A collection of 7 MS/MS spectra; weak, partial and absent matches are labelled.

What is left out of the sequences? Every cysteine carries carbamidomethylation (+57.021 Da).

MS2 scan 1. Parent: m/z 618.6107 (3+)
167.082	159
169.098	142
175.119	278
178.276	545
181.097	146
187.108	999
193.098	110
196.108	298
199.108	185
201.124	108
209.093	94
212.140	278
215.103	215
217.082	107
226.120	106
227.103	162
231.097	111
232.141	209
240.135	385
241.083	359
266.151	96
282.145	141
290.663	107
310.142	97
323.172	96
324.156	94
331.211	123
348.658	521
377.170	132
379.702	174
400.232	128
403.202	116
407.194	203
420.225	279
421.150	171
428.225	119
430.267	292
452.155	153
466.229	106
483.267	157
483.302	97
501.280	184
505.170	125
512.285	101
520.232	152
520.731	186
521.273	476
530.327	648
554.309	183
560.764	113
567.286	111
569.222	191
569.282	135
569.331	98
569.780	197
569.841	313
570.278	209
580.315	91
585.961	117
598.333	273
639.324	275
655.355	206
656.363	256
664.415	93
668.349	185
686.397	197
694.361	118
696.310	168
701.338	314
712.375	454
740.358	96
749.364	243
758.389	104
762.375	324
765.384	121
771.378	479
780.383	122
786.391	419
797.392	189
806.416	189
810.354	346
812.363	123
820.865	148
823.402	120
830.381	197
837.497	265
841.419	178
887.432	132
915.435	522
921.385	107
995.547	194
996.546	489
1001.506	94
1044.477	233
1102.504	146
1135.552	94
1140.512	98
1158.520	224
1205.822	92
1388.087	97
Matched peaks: {"175.119": "y1 +R", "232.141": "y2 +G", "331.211": "y3 +V", "696.310": "y6 +PTS[Phospho]", "348.658": "y6(2+)", "377.170": "y7(2+) +G", "810.354": "y8 +G", "215.103": "b2 +DV", "428.225": "b4 +GR", "639.324": "b6 +PN", "786.391": "b7 +F", "915.435": "b8 +E", "1044.477": "b9 +E", "1158.520": "b11 +GG", "400.232": "y4-98", "501.280": "y5-98", "598.333": "y6-98", "655.355": "y7-98", "712.375": "y8-98", "841.419": "y9-98", "921.385": "y9-18", "771.378": "y15-98(2+)", "1140.512": "b11-18", "187.108": "a2", "758.389": "a7", "887.432": "a8"}
Sequence: DVGRPNFEEGGPTS[Phospho]VGR
Confidence: probable
Formula: C74H117N24O30P; Calculated mass: 1852.8105 Da; Order taken from the database: D1-V2, G3-R4, P5-N6, P12-S14

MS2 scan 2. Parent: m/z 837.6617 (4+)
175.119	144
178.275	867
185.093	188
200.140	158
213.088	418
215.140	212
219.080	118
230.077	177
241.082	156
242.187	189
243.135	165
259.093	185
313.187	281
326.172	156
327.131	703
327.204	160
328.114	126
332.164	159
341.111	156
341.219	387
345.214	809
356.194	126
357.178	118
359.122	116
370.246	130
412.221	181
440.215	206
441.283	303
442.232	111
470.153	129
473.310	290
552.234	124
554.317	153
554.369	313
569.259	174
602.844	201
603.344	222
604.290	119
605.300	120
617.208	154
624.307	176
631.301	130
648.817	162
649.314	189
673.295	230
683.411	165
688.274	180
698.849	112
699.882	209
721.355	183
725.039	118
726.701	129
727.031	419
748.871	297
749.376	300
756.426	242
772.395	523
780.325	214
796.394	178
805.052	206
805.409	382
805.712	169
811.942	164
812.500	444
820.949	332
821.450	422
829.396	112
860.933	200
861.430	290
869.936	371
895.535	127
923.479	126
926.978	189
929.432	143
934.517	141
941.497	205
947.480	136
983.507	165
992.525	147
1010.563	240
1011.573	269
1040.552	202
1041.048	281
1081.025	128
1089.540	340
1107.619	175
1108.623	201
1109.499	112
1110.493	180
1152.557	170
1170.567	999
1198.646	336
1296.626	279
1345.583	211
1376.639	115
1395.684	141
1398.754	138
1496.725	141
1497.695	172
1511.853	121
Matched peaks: {"345.214": "y3 +PTK", "473.310": "y4 +K", "812.500": "y7 +PNK", "605.300": "y10(2+) +TDT[Phospho]", "1296.626": "y11 +S", "648.817": "y11(2+)", "1395.684": "y12 +V", "983.507": "y17(2+)", "1089.540": "y19(2+) +PD", "726.701": "y19(3+)", "242.187": "b2 +LK", "370.246": "b3 +Q", "441.283": "b4 +A", "554.369": "b5 +I", "683.411": "b6 +E", "941.497": "b8 +EE", "1170.567": "b11 +GGD", "327.204": "y3-18", "895.535": "y8-98", "1010.563": "y9-98", "1198.646": "y11-98", "1398.754": "y13-98", "699.882": "y13-98(2+)", "1511.853": "y14-98", "756.426": "y14-98(2+)", "820.949": "y15-98(2+)", "934.517": "y17-98(2+)", "1040.552": "y19-98(2+)", "1081.025": "y19-17(2+)", "923.479": "b8-18", "1152.557": "b11-18", "796.394": "b15-18(2+)", "185.093": "internal-DP-28", "213.088": "internal-DP", "215.140": "internal-LT", "230.077": "internal-DN", "241.082": "internal-EE-18", "243.135": "internal-IE", "259.093": "internal-EE", "313.187": "internal-QAI", "327.131": "internal-PDN", "328.114": "internal-DPD", "357.178": "internal-NIE", "359.122": "internal-EGGD", "440.215": "internal-PDNI", "442.232": "internal-QAIE", "569.259": "internal-PDNIE", "649.314": "y11(2+) iso1", "821.450": "y15-98(2+) iso1", "1011.573": "y9-98 iso1", "1041.048": "y19-98(2+) iso1"}
Sequence: LKQAIEEEGGDPDNIELTVSTDT[Phospho]PNKKPTK
Confidence: probable
Formula: C139H232N37O56P; Calculated mass: 3346.6181 Da; Order taken from the database: L1-K2, G9-D11, P12-D13, N14-T18, T21-T23, P24-K26, P28-K30

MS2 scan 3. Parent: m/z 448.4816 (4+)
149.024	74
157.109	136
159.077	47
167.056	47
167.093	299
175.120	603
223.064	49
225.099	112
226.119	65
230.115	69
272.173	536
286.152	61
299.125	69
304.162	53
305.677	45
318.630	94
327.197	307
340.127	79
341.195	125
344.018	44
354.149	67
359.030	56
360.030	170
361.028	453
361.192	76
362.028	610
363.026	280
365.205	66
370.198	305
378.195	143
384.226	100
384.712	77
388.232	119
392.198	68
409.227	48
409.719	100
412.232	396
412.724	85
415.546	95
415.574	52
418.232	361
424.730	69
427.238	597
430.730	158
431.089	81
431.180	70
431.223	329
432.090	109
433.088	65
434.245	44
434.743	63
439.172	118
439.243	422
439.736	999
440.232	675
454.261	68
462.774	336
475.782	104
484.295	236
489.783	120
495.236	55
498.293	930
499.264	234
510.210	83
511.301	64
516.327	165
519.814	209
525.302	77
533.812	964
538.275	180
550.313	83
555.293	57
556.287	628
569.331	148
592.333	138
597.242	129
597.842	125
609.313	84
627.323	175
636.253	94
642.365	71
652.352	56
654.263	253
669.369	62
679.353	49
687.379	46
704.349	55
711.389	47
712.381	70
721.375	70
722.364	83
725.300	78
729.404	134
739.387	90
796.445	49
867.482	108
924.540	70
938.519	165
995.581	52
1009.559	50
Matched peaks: {"175.120": "y1 +R", "272.173": "y2 +P", "439.172": "y3 +S[Phospho]", "510.210": "y4 +A", "597.242": "y5 +S", "299.125": "y5(2+)", "654.263": "y6 +G", "725.300": "y7 +A", "924.540": "b10", "462.774": "b10(2+)", "995.581": "b11 +A", "498.293": "b11(2+)", "533.812": "b12(2+) +A", "569.331": "b13(2+) +A", "597.842": "b14(2+) +G", "157.109": "y1-18", "341.195": "y3-98", "412.232": "y4-98", "499.264": "y5-98", "556.287": "y6-98", "636.253": "y6-18", "318.630": "y6-18(2+)", "627.323": "y7-98", "354.149": "y7-18(2+)", "722.364": "y15-18(2+)", "454.261": "b10-17(2+)", "489.783": "b11-17(2+)", "525.302": "b12-17(2+)", "711.389": "b17-98(2+)", "159.077": "internal-SA"}
Sequence: KGSGKRPAAAAAAGSAS[Phospho]PR
Confidence: secure
Formula: C70H124N27O26P; Calculated mass: 1789.8948 Da; Order taken from the database: K1-A10

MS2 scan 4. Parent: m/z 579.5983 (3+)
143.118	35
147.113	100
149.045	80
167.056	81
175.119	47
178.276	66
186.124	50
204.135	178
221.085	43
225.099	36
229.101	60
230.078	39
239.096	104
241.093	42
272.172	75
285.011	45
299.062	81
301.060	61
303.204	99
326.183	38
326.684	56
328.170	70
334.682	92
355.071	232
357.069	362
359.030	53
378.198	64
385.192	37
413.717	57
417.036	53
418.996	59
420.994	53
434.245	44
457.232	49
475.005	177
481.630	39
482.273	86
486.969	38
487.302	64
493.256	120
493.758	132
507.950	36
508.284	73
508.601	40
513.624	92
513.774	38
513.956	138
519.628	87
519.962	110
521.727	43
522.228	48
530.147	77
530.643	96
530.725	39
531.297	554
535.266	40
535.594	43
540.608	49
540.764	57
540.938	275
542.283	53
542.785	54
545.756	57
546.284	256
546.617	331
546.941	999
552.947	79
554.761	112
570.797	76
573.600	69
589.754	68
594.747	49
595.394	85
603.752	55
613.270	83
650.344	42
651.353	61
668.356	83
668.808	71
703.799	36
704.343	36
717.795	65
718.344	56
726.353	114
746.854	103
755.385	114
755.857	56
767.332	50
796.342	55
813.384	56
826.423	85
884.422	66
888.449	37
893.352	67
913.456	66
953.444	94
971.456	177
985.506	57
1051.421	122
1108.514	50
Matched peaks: {"147.113": "y1 +K", "204.135": "y2 +G", "303.204": "y3 +V", "434.245": "y4 +M", "531.297": "y5 +P", "668.356": "y6 +H", "334.682": "y6(2+)", "755.385": "y7 +S", "378.198": "y7(2+)", "826.423": "y8 +A", "413.717": "y8(2+)", "913.456": "y9 +S", "513.774": "y10(2+) +L", "230.078": "b2 +DN", "603.752": "b11(2+)", "717.795": "b13(2+) +PM", "767.332": "b14(2+) +V", "186.124": "y2-18", "613.270": "b6-98", "726.353": "b7-98", "813.384": "b8-98", "893.352": "b8-18", "884.422": "b9-98", "971.456": "b10-98", "1051.421": "b10-18", "1108.514": "b11-98", "554.761": "b11-98(2+)", "594.747": "b11-18(2+)", "668.808": "b13-98(2+)", "718.344": "b14-98(2+)", "746.854": "b15-98(2+)", "546.941": "prec-98(3+)", "573.600": "prec-18(3+)", "225.099": "internal-SH", "229.101": "internal-PM", "328.170": "internal-PMV", "385.192": "internal-PMVG"}
Sequence: DNARSS[Phospho]LSASHPMVGK
Confidence: uncertain
Other candidates: DNARS[Phospho]SLSASHPMVGK, uncertain
The site of the modification is ambiguous.

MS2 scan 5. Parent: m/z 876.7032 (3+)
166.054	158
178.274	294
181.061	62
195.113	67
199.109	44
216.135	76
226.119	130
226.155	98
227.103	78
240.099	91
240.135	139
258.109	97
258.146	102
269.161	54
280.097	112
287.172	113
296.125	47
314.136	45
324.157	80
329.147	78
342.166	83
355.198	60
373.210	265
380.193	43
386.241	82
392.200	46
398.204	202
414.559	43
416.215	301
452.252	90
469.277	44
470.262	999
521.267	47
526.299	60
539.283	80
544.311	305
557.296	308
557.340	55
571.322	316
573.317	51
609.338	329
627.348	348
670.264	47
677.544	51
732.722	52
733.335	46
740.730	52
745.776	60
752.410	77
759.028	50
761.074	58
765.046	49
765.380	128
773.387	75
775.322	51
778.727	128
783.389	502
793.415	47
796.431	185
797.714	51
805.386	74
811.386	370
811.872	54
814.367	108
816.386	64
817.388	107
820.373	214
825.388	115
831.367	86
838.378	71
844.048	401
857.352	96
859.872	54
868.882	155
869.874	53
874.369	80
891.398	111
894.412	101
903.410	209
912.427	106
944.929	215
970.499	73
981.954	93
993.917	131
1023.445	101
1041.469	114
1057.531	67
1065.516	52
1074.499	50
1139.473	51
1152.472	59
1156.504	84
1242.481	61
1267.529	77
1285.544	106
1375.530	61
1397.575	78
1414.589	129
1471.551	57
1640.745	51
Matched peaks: {"373.210": "y3 +PEK", "470.262": "y4 +P", "557.296": "y5 +S", "783.389": "y7 +PE", "392.200": "y7(2+)", "912.427": "y8 +E", "1041.469": "y9 +E", "1156.504": "y10 +D", "1285.544": "y11 +E", "1414.589": "y12 +E", "820.373": "y14(2+) +PK", "287.172": "b3 +ASK", "416.215": "b4 +E", "544.311": "b5 +K", "258.146": "y2-18", "355.198": "y3-18", "452.252": "y4-18", "539.283": "y5-18", "765.380": "y7-18", "1139.473": "y10-17", "1267.529": "y11-18", "1397.575": "y12-17", "903.410": "y16-98(2+)", "993.917": "y17-98(2+)", "269.161": "b3-18", "398.204": "b4-18", "526.299": "b5-18", "627.348": "b6-98", "891.398": "b8-98", "874.369": "b15-98(2+)", "844.048": "prec-98(3+)", "195.113": "internal-PP", "199.109": "internal-EP-28", "216.135": "internal-SK", "226.155": "internal-PK", "227.103": "internal-EP", "296.125": "internal-PES-18", "314.136": "internal-PES", "324.157": "internal-PPE", "386.241": "internal-KEK"}
Sequence: ASKEKT[Phospho]PS[Phospho]PKEEDEEPESPPEK
Confidence: secure
Formula: C104H168N26O49P2; Calculated mass: 2627.0929 Da; Order taken from the database: A1-K3, T6-S8, P9-K10, P16-E17, P20-K22

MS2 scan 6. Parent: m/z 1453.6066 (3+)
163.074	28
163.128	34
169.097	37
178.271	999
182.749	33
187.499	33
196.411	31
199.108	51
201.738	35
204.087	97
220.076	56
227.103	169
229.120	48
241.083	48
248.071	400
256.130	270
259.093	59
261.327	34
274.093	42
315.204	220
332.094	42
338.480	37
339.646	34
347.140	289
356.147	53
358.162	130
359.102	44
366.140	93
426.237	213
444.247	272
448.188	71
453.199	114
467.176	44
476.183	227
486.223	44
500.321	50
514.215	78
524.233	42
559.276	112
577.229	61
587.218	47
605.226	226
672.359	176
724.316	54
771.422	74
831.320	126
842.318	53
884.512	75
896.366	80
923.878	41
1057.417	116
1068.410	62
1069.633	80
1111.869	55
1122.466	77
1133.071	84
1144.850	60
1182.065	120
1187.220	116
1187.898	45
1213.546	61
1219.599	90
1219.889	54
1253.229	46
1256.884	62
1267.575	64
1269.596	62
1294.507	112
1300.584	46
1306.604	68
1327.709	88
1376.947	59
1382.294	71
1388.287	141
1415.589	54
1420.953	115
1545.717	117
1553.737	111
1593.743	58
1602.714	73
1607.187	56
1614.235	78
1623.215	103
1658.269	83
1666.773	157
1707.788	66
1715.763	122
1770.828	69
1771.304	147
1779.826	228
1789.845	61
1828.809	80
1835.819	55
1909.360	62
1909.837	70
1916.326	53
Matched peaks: no ion series assigned
Sequence: unknown

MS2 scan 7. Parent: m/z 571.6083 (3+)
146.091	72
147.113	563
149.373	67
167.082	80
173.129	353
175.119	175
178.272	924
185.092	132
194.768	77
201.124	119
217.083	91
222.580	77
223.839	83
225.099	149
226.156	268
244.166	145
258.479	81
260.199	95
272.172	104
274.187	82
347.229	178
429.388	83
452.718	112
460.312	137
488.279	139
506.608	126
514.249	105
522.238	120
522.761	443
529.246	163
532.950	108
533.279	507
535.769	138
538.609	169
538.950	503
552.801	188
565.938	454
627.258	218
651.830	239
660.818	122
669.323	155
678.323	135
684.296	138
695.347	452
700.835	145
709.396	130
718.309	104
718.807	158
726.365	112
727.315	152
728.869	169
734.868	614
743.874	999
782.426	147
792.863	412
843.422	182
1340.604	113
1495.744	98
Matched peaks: {"147.113": "y1 +K", "260.199": "y2 +L", "347.229": "y3 +S", "460.312": "y4 +I", "488.279": "y8(2+)", "552.801": "y9(2+) +E", "792.863": "y13(2+)", "226.156": "b2 +KP", "627.258": "b10(2+)", "727.315": "b12(2+) +IS", "651.830": "y11-98(2+)", "695.347": "y12-98(2+)", "743.874": "y13-98(2+)", "678.323": "b12-98(2+)", "718.309": "b12-18(2+)", "718.807": "b12-17(2+)", "734.868": "b13-98(2+)", "538.950": "prec-98(3+)", "565.938": "prec-17(3+)", "167.082": "internal-PS-18", "173.129": "internal-IS-28", "185.092": "internal-PS", "201.124": "internal-IS"}
Sequence: KPSS[Phospho]EERETEISLK
Confidence: probable
Other candidates: KPS[Phospho]SEERETEISLK, outside chance
The site of the modification is ambiguous.
Formula: C68H118N19O30P; Calculated mass: 1711.8030 Da; Order taken from the database: S3-E5, R7-E10

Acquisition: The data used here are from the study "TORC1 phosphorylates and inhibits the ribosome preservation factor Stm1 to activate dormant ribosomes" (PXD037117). The study covers Saccharomyces cerevisiae and Homo sapiens. The study asks how TORC1 controls dormant ribosomes held by the preservation factor Stm1 under rapamycin or nitrogen starvation, and whether TORC1 phosphorylates Stm1 on re-feeding; the mammalian ortholog SERBP1 is also studied. The peptides were measured on Orbitrap Fusion Lumos.